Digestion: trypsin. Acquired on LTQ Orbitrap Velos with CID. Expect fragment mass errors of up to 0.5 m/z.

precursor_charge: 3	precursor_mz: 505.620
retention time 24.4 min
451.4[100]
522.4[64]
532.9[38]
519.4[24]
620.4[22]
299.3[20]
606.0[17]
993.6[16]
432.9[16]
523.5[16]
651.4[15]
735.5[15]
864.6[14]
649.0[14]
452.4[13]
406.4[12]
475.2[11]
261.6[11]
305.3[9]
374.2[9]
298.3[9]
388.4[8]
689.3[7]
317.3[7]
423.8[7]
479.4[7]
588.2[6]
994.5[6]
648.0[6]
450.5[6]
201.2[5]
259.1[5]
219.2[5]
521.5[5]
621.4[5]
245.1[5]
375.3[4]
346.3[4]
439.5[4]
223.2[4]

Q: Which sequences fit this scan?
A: [+304.2054]-TLTDEEAK[+304.2054]
Reliability: 0.99

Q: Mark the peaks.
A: 261.6 is y2(2+) | 406.4 is b1 | 423.8 is b5-18(2+) | 432.9 is b5(2+) | 439.5 is y5-18(2+) | 451.4 is y1 | 452.4 is y1 isotope | 519.4 is b2 | 522.4 is y2 | 523.5 is y2 isotope | 532.9 is b7(2+) | 620.4 is b3 | 621.4 is b3 isotope | 651.4 is y3 | 735.5 is b4 | 864.6 is b5 | 993.6 is b6 | 994.5 is b6 isotope